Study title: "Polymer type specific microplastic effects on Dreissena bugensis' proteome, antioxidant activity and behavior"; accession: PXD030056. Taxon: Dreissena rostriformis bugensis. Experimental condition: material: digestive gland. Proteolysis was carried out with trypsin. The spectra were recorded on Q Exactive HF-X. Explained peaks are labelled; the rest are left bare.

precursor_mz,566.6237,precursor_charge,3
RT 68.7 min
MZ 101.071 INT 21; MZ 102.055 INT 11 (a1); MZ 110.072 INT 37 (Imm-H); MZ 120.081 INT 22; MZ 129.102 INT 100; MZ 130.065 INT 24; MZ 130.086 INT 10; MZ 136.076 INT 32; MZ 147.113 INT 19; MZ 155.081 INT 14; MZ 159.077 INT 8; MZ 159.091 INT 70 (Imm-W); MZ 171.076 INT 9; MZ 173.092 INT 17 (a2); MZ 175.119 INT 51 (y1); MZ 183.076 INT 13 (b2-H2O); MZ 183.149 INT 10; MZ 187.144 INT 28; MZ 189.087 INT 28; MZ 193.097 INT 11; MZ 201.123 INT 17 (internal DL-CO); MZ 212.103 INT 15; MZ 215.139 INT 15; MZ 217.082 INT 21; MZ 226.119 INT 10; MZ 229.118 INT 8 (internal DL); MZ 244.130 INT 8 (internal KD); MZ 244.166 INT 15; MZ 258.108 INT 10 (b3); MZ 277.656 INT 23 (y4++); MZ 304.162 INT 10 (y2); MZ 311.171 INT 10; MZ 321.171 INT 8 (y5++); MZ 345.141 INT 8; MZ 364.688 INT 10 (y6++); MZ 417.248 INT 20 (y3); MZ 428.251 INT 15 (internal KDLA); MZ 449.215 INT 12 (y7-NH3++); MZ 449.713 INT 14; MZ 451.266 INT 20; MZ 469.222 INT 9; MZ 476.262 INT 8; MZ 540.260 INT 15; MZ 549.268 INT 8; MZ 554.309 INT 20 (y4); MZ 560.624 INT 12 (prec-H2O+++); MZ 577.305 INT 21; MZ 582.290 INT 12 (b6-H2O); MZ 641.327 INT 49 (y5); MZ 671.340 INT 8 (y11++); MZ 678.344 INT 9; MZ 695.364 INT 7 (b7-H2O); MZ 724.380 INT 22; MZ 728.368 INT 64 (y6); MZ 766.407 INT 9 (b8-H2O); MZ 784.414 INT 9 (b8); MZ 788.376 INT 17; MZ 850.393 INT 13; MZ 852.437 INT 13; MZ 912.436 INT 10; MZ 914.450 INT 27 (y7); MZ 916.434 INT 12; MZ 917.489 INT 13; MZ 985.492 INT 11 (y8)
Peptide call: EAGVKDLAWSSHLER
Match probability: 99%
PTMs: none | Chemical formula: C74H116N22O24 | Theoretical neutral mass: 1696.8533 Da | Intensity explained: 47%